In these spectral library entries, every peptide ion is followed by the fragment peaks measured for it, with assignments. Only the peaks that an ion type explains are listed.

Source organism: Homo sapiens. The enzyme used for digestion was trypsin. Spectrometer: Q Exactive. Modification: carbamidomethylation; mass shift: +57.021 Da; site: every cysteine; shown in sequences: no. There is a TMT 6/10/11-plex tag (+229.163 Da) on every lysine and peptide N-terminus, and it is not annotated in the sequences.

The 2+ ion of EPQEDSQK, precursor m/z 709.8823
198.124   37 "int. PQ-CO"
226.118   104 "int. PQ"
230.170   999 "cleaved tag"
331.217   459 "a1"
355.161   41 "int. PQE"
359.212   462 "b1"
376.275   180 "y1"
470.187   62 "int. PQED"
487.308   32 "y2-NH3"
504.334   60 "y2"
584.325   42 "b3"
591.366   276 "y3"
706.393   98 "y4"
713.367   41 "b4"
828.393   126 "b5"
835.434   87 "y5"
963.493   33 "y6"
1042.535   31 "y7-H2O"
1060.543   360 "y7"
Match confidence: very strong, 99%